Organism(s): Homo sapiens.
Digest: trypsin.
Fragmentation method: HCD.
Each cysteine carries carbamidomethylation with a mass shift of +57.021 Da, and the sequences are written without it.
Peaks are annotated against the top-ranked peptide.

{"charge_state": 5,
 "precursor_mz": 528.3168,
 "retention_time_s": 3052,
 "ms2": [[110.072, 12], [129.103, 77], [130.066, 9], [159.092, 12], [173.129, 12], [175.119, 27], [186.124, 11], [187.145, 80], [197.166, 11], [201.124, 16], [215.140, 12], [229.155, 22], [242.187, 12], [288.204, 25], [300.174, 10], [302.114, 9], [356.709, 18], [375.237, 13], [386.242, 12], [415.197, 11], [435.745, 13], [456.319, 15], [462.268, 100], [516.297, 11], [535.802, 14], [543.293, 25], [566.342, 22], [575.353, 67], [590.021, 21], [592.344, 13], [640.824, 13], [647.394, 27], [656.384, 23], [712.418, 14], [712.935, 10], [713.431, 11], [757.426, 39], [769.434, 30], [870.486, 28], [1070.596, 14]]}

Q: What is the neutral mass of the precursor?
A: 2636.548 Da; that is (m/z − 1.00728) times 5.

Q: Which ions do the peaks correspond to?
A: [(175.119, "y1 +R"), (375.237, "y3 +TV"), (462.268, "y4 +S"), (575.353, "y5 +I"), (712.418, "y6 +H"), (356.709, "y6(2+)"), (769.434, "y7 +G"), (870.486, "y8 +T"), (435.745, "y8(2+)"), (1070.596, "y10 +SL"), (535.802, "y10(2+)"), (592.344, "y11(2+) +L"), (712.935, "y13(2+) +LK"), (566.342, "y16(3+) +SGK"), (215.140, "b2 +TI"), (456.319, "b4 +KI"), (757.426, "b6 +WD"), (187.145, "a2"), (173.129, "LS-28 internal"), (186.124, "GK internal"), (201.124, "LS internal"), (242.187, "IK internal"), (300.174, "IW internal"), (302.114, "WD internal"), (386.242, "SGKL internal"), (415.197, "IWD internal"), (543.293, "KIWD internal"), (110.072, "imm. H"), (159.092, "imm. W"), (713.431, "y13(2+) 13C")]

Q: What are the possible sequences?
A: TIKIWDLASGKLKLSLTGHISTVR [confident, 99%]

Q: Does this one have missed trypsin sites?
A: 3 left uncut: after K3, K11 and K13.

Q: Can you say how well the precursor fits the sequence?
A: theoretical_mz=528.3148; error=+3.7 ppm.